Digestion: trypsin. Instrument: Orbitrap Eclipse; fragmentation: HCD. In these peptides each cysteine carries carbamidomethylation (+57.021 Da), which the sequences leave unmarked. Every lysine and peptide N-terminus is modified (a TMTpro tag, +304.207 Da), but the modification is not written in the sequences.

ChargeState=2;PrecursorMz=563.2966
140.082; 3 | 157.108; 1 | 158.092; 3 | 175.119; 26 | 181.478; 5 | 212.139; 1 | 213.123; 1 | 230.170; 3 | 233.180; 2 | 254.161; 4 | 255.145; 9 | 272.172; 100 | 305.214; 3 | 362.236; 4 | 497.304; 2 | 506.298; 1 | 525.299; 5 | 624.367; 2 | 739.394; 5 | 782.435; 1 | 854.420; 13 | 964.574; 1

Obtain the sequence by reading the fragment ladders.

The precursor sits at m/z 563.2966 with charge 2+, so the neutral mass is 1124.579 Da.

From the N-terminus, the b series, with one proton (1.007) as its origin:
b1 362.236: +361.229 = G with the terminal +304.21
b2 525.299: +163.063 = Y
b3 624.367: +99.068 = V
b4 739.394: +115.027 = D
b5 854.420: +115.026 = D
From the end of the b ladder to the whole peptide (MH+, less water): 253.16 = perhaps P + R (order unknown)

So far the sequence reads GYVDD(253.16 Da), with masses in place of the unread parts.

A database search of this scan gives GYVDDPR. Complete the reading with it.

253.16 = PR (calculated 253.154)
Peptide mass: 1124.579 Da (calculated).

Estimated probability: 99%
Labelled peaks: 175.119 (y1); 272.172 (y2); 362.236 (b1); 525.299 (b2); 624.367 (b3); 739.394 (b4); 854.420 (b5); 157.108 (y1-H2O); 158.092 (y1-NH3); 254.161 (y2-H2O); 255.145 (y2-NH3); 497.304 (a2); 305.214 (intact tag)